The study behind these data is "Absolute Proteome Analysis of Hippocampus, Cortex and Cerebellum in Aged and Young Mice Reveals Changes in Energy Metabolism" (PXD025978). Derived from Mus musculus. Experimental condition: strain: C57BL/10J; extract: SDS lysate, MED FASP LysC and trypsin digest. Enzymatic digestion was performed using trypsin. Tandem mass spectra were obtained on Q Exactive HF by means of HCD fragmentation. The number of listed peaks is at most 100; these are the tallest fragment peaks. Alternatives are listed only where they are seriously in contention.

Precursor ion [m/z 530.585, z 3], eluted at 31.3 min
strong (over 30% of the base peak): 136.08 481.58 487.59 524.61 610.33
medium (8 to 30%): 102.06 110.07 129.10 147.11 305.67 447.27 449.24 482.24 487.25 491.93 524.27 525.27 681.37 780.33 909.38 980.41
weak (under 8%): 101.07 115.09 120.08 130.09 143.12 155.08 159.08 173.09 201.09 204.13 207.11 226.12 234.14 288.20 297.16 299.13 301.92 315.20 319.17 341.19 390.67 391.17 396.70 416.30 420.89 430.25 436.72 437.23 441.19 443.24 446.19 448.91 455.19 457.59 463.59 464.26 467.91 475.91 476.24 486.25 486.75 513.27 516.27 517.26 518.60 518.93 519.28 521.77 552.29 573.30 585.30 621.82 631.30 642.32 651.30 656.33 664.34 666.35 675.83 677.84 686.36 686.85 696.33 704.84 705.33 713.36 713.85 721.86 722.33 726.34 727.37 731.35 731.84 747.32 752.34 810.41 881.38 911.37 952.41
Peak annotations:
- 136.08: immonium Y
- 610.33: y5+
- 447.27: y4+
- 909.38: b7+
- 102.06: immonium E
- 681.37: y6+
- 780.33: b6+
- 129.10: y1-H2O+
- 147.11: y1+
- 305.67: y5++
- 980.41: b8+
- 341.19: y6++
- 234.14: y2+
- 713.85: y12++
- 130.09: y1-NH3+
- 651.30: b5+
- 396.70: y7-H2O++
- 810.41: y7+
- 881.38: a7+
- 455.19: b7++
- 430.25: y4-NH3+
- 656.33: y11++
- 952.41: a8+
- 664.34: y6-NH3+
- 705.33: y12-NH3++
- 704.84: y12-H2O++
- 390.67: b6++
- 752.34: a6+
- 446.19: b7-H2O++
- 297.16: y5-NH3++
Peptide call: YDRICEEAYGRSK
Conf.: 99%
Alternative assignments: n/a
Formula: C67H104N20O23S
Theoretical neutral mass: 1588.7304 Da
Cleavages seen: 9 of 12
Taxon: Mus musculus
Residues whose order the peaks leave open: R3-C5, G10-R11